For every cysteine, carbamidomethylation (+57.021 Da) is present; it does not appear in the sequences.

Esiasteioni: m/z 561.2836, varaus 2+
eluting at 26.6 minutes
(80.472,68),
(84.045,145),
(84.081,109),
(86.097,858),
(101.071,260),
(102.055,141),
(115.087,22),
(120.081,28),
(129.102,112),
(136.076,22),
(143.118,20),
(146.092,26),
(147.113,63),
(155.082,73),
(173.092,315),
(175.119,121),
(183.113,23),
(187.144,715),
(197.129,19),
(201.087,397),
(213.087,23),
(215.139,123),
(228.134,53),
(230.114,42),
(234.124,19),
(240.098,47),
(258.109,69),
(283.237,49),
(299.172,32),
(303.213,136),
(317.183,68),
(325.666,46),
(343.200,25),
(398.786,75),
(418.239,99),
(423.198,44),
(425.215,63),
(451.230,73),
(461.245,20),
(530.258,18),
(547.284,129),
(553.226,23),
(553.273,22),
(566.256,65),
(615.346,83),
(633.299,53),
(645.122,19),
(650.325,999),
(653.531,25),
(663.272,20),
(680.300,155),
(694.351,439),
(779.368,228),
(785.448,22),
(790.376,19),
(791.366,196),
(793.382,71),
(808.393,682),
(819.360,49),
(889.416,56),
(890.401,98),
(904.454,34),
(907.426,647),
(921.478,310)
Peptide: AEINFEDRK
Probability: 99%
Mods: none
Chemical formula: C48H76N14O17
Calculated monoisotopic mass: 1120.5513 Da
Matched intensity: 48%
Stretches of unproven order: A1-E2
Peak identities:
L/I immonium	86.097
y6	808.393
y5	694.351
b2	201.087
a2	173.092
y7	921.478
y6-NH3	791.366
E-H2O immonium	84.045
E immonium	102.055
y2	303.213
y4	547.284
y1-H2O	129.102
K-NH3 immonium	84.081
y3	418.239
y1	147.113
int(IN)	228.134
b7	819.360
y7-NH3	904.454
F immonium	120.081
y7++	461.245
y6-H2O	790.376
y4-NH3	530.258

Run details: Sample source (organism): Schistosoma mansoni. Experimental condition: material: esophageal fragment; time: adult, 45 days after mouse infection. Digestion protease: trypsin.